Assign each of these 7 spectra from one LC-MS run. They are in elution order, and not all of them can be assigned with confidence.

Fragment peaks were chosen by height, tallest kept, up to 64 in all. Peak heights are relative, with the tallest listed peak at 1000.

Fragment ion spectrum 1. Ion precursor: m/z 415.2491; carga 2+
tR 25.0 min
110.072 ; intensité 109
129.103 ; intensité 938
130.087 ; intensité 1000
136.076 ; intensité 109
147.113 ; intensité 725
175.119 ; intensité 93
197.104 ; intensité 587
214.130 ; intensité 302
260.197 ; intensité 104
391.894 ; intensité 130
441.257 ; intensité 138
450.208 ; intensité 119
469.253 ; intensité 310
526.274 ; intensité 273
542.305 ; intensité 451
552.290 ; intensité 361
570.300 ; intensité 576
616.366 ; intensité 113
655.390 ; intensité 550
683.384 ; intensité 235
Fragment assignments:
* 129.103 = y1-H2O
* 130.087 = y1-NH3
* 147.113 = y1
* 197.104 = b2-NH3
* 214.130 = b2
* 260.197 = y2
* 441.257 = a5
* 469.253 = b5
* 542.305 = a6
* 552.290 = b6-H2O
* 570.300 = b6
* 616.366 = y6
* 655.390 = a7
* 683.384 = b7
Possible identities:
- GRPSATLK: secure
Error: +2.3 ppm | Intensity explained: 88%

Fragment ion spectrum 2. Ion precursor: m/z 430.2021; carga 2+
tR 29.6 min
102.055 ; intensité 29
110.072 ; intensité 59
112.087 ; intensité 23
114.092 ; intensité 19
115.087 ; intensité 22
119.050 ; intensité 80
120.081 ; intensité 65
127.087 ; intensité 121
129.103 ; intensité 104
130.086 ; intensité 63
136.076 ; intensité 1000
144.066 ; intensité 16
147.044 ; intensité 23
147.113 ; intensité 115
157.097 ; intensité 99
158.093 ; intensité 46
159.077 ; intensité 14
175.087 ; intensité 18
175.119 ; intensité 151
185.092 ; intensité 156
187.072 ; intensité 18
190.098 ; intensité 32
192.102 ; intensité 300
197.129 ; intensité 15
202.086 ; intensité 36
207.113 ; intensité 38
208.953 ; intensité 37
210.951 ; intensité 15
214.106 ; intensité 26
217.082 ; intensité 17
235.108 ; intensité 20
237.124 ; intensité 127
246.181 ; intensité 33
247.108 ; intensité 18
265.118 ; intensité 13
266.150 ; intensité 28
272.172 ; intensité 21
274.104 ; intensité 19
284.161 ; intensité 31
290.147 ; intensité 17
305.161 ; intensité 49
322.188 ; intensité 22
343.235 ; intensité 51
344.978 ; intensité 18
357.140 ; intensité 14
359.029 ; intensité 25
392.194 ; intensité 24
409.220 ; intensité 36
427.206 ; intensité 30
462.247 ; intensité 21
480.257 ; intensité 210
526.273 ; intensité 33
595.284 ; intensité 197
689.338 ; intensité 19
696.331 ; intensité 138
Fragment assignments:
* 112.087 = imm. R-NH3
* 120.081 = imm. F
* 136.076 = imm. Y
* 158.093 = y1-NH3
* 159.077 = internal-AS
* 175.119 = y1
* 187.072 = internal-DA
* 207.113 = internal-SF-CO
* 217.082 = internal-TD
* 235.108 = internal-SF
* 237.124 = a2
* 247.108 = b2-H2O
* 265.118 = b2
* 274.104 = internal-DAS
* 305.161 = y2-NH3
* 322.188 = y2
* 392.194 = y3-NH3
* 409.220 = y3
* 462.247 = y4-H2O
* 480.257 = y4
* 595.284 = y5
* 696.331 = y6
Possible identities:
- YTDASFR: secure
Error: +2.9 ppm | Intensity explained: 57%

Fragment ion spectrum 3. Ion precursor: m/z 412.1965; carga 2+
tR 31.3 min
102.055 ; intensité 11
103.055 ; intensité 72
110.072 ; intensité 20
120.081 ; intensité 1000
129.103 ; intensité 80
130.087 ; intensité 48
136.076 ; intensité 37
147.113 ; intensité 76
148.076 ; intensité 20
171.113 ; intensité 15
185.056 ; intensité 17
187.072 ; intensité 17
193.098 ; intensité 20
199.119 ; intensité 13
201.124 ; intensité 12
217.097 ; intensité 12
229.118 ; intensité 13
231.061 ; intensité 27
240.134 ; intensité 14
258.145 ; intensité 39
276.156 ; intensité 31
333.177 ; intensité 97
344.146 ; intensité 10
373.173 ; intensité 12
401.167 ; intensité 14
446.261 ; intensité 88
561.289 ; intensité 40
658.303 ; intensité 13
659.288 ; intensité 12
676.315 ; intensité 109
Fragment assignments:
* 120.081 = imm. F
* 129.103 = y1-H2O
* 130.087 = y1-NH3
* 147.113 = y1
* 187.072 = internal-DA
* 201.124 = y2-NH3
* 229.118 = internal-DI
* 231.061 = internal-DD
* 333.177 = y3
* 344.146 = internal-DID
* 561.289 = y5
* 658.303 = y6-H2O
* 659.288 = y6-NH3
* 676.315 = y6
Possible identities:
- FDIDDAK: probable
Error: +3.0 ppm | Intensity explained: 78%

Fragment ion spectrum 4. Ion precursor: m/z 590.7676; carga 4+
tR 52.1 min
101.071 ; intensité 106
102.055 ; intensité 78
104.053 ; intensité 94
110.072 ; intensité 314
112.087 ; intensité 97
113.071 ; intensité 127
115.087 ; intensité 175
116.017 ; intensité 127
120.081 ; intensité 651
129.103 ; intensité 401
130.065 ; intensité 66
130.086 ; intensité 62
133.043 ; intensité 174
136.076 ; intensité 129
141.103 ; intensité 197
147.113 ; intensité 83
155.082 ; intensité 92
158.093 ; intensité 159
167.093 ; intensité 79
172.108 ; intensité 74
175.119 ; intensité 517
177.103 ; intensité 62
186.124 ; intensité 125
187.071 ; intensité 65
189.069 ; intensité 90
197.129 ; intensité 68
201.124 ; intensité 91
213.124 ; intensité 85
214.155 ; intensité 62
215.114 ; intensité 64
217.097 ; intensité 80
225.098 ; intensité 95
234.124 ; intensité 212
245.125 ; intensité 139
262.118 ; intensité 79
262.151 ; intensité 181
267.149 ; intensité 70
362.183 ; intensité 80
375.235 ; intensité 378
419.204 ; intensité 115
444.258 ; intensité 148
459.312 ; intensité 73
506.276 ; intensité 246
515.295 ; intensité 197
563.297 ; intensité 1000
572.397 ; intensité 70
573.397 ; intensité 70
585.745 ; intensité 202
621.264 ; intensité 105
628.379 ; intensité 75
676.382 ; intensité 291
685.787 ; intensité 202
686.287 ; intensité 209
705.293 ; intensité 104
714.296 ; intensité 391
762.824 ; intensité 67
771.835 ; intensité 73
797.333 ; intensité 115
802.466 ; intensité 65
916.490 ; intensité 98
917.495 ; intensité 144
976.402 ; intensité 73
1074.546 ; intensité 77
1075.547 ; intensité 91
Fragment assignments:
* 101.071 = imm. Q
* 102.055 = imm. E
* 104.053 = imm. M
* 110.072 = imm. H
* 112.087 = imm. R-NH3
* 133.043 = imm. C(cam)
* 155.082 = internal-GP
* 158.093 = y1-NH3
* 175.119 = y1
* 187.071 = internal-EG
* 189.069 = internal-GM
* 201.124 = internal-IS
* 245.125 = y2-NH3
* 262.151 = y2
* 375.235 = y3
* 506.276 = y4
* 563.297 = y5
* 585.745 = b9 2+
* 621.264 = b10 2+
* 676.382 = y6
* 685.787 = b11 2+
* 686.287 = b11 2+ isotope
* 705.293 = b12-H2O 2+
* 714.296 = b12 2+
* 762.824 = b13 2+
* 976.402 = b8
Possible identities:
- KEDSC[Carbamidomethyl]QLDH[Carbamidomethyl]AEGPC[Carbamidomethyl]LGMISR: uncertain
- [Carbamidomethyl]-KEDSC[Carbamidomethyl]QLDHAEGPC[Carbamidomethyl]LGMISR: outside chance
Too few site-determining ions to place the modification firmly.

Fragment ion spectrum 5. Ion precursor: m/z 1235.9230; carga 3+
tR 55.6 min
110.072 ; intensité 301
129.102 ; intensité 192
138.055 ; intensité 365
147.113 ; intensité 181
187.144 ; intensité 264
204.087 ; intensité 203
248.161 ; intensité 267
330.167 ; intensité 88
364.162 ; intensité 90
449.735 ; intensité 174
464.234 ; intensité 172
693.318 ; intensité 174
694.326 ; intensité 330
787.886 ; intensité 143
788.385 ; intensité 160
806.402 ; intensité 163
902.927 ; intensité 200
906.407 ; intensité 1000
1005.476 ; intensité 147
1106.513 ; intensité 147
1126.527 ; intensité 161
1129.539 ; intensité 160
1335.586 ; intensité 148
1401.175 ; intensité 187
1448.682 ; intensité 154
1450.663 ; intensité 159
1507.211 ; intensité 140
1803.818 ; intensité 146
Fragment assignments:
* 110.072 = imm. H
* 129.102 = y1-H2O
* 147.113 = y1
* 187.144 = a2
* 248.161 = y2
* 330.167 = b3
* 364.162 = internal-PEH
* 464.234 = y4
* 693.318 = b6
* 694.326 = y6
* 788.385 = b7-H2O
* 806.402 = b7
* 902.927 = b16 2+
* 906.407 = y8
* 1005.476 = y9
* 1106.513 = b10
* 1129.539 = b21 2+
* 1335.586 = y12
* 1448.682 = y13
* 1450.663 = y27 2+
* 1507.211 = y28 2+
Possible identities:
- TLDPEHLGQN[Deamidated]GVQREEVPAADLSDQVPDTESETK: probable
Error: +4.9 ppm | Intensity explained: 77%

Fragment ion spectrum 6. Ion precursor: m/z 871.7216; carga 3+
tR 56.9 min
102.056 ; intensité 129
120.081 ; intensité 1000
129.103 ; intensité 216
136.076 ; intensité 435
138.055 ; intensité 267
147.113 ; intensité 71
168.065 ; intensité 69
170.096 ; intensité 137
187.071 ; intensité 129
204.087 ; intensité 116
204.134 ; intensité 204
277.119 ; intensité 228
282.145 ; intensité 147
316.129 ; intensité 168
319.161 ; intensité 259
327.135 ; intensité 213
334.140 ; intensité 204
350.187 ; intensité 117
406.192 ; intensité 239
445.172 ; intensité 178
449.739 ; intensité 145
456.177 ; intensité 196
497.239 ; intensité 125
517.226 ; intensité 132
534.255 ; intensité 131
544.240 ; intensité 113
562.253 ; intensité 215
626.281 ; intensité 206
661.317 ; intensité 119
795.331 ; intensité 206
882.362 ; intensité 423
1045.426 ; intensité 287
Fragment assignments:
* 102.056 = a1
* 120.081 = imm. F
* 129.103 = y1-H2O
* 136.076 = imm. Y
* 147.113 = y1
* 187.071 = b2
* 204.134 = y2
* 277.119 = internal-FE
* 316.129 = b3-H2O
* 319.161 = y3
* 334.140 = b3
* 406.192 = y4
* 445.172 = b4-H2O
* 517.226 = y5-NH3
* 534.255 = y5
* 544.240 = b5-H2O
* 562.253 = b5
* 661.317 = b6
* 795.331 = y7
* 882.362 = y8
* 1045.426 = y9
Possible identities:
- EGFEVVQGSVSSTNFYSTC[Carbamidomethyl]QSN[Deamidated]GK: secure
Error: +3.6 ppm | Intensity explained: 75%

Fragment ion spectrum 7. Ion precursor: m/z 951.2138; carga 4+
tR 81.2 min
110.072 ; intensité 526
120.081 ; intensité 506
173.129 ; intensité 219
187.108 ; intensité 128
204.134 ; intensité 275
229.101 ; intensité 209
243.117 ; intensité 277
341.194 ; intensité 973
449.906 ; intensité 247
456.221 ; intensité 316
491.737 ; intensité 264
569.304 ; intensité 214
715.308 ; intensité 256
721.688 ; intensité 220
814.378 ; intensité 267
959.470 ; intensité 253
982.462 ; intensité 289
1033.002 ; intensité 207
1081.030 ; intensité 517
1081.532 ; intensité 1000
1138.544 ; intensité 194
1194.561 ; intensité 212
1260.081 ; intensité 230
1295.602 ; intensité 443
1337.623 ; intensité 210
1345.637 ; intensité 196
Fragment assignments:
* 110.072 = imm. H
* 120.081 = imm. F
* 187.108 = b2
* 204.134 = y2
* 229.101 = internal-PM
* 341.194 = y3
* 456.221 = y4
* 569.304 = y5
* 715.308 = b8
* 814.378 = b9
* 982.462 = b11-H2O
* 1081.030 = y19 2+
* 1081.532 = y19 2+ isotope
* 1260.081 = y22 2+
* 1295.602 = y23 2+
Possible identities:
- VSN[Deamidated]GAGPMVVSLVADENPFAQGALRSEDC[Carbamidomethyl]FILDHGK: probable
Error: +3.2 ppm | Intensity explained: 71%

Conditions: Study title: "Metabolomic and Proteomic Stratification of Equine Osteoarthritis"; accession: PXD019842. Source organism: Equus caballus. Recorded for this sample: material: synovial fluid; extract: ProteoMiner depleted. Digestion protease: trypsin. Acquired on Q Exactive.